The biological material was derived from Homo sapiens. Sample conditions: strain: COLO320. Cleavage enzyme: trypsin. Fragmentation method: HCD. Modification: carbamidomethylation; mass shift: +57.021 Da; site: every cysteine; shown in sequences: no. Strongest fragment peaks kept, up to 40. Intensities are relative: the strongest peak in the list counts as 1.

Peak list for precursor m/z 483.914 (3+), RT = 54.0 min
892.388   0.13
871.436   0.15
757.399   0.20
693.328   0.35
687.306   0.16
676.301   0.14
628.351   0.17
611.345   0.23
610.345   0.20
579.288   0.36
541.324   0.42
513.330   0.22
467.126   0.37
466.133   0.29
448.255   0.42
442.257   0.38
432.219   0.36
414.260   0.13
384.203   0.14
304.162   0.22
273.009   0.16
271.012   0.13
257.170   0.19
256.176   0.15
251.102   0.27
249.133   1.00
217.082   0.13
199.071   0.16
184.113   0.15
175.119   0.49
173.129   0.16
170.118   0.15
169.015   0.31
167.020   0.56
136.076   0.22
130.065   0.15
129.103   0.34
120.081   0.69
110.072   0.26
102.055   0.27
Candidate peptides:
  RVWVSENFQER 99%
Mods: none | Calculated mass: 1448.7161 Da | Taxon: Homo sapiens | Measured neutral mass: 1448.720 Da
Annotated peaks:
imm(E): 102.055
b2-NH3(2+): 120.081
y1: 175.119
internal-SE-H2O: 199.071
internal-SE: 217.082
b2: 256.176
y2: 304.162
a3: 414.260
y3: 432.219
b3: 442.257
a4: 513.330
b4: 541.324
y4: 579.288
b5-H2O: 610.345
b5: 628.351
y5-NH3: 676.301
y5: 693.328
b6: 757.399
b7: 871.436
y7-NH3: 892.388